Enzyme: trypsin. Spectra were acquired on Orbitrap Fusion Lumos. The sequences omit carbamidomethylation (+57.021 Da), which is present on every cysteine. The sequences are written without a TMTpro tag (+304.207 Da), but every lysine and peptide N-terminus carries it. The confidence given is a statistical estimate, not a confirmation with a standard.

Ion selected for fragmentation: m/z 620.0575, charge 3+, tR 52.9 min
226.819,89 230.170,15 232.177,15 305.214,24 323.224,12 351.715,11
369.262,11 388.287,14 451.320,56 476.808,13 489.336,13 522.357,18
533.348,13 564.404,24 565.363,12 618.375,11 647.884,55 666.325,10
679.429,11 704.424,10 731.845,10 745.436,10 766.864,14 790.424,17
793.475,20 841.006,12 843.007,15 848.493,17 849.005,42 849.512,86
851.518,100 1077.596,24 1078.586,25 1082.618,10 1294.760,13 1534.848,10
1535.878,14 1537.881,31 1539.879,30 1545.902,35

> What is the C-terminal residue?
Residue: lysine (K).

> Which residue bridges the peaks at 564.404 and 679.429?
The match is aspartate (D): gap 115.025, residue mass 115.027.

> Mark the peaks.
451.320 = y1, 564.404 = y2, 679.429 = y3, 793.475 = y4, 369.262 = b1(2+), 476.808 = b3(2+), 533.348 = b4(2+), 1294.760 = b6, 647.884 = b6(2+), 704.424 = b7(2+), 305.214 = tag ion

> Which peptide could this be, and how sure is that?
1. KQSINDLK - 99%

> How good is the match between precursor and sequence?
Calculation gives m/z 620.0575, hence an error of +0.1 ppm.